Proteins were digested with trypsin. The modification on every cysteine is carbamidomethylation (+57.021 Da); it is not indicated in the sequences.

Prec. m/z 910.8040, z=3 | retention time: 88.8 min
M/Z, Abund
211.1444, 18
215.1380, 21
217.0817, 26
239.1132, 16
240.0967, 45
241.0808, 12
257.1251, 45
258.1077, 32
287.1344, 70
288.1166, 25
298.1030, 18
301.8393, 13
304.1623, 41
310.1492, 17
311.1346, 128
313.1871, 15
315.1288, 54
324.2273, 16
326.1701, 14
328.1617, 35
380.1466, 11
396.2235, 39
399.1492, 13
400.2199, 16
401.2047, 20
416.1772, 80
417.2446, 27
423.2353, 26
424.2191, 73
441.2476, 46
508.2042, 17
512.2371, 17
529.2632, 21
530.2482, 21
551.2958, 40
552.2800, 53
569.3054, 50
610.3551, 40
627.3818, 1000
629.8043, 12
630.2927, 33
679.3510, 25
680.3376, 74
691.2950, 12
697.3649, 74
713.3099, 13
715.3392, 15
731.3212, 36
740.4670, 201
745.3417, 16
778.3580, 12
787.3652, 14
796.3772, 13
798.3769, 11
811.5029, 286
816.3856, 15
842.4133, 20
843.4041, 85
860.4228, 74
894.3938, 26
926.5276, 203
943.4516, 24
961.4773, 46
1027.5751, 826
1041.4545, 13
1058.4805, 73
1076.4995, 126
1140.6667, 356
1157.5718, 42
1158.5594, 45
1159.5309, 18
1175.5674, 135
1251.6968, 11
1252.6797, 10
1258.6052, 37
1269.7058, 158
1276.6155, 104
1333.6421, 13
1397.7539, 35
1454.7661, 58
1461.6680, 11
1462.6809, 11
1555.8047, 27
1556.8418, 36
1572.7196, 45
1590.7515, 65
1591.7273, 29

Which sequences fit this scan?
QQALQQYTDVTGQEITDAIPLLER
Match probability: 0.99
Also possible: none found

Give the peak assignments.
[(211.1444, "internal IP"), (215.1380, "internal IT"), (217.0817, "internal TD"), (239.1132, "b2-H2O"), (240.0967, "b2-NH3"), (257.1251, "b2"), (258.1077, "internal QE"), (287.1344, "y2-NH3"), (288.1166, "internal TDA"), (304.1623, "y2"), (310.1492, "b3-H2O"), (311.1346, "b3-NH3"), (313.1871, "internal QAL"), (315.1288, "internal GQE"), (324.2273, "internal IPL"), (328.1617, "b3"), (380.1466, "internal YTD"), (400.2199, "y3-NH3"), (401.2047, "internal ITDA"), (416.1772, "internal TGQE"), (417.2446, "y3"), (423.2353, "b4-H2O"), (424.2191, "b4-NH3"), (441.2476, "b4"), (508.2042, "internal QYTD"), (551.2958, "b5-H2O"), (552.2800, "b5-NH3"), (569.3054, "b5"), (610.3551, "y5-NH3"), (627.3818, "y5"), (679.3510, "b6-H2O"), (680.3376, "b6-NH3"), (697.3649, "b6"), (740.4670, "y6"), (811.5029, "y7"), (842.4133, "b7-H2O"), (843.4041, "b7-NH3"), (860.4228, "b7"), (926.5276, "y8"), (943.4516, "b8-H2O"), (961.4773, "b8"), (1027.5751, "y9"), (1058.4805, "b9-H2O"), (1076.4995, "b9"), (1140.6667, "y10"), (1157.5718, "b10-H2O"), (1158.5594, "b10-NH3"), (1175.5674, "b10"), (1251.6968, "y11-H2O"), (1252.6797, "y11-NH3"), (1258.6052, "b11-H2O"), (1269.7058, "y11"), (1276.6155, "b11"), (1333.6421, "b12"), (1397.7539, "y12"), (1454.7661, "y13"), (1461.6680, "b13"), (1462.6809, "b13 13C"), (1555.8047, "y14"), (1572.7196, "b14-H2O"), (1590.7515, "b14")]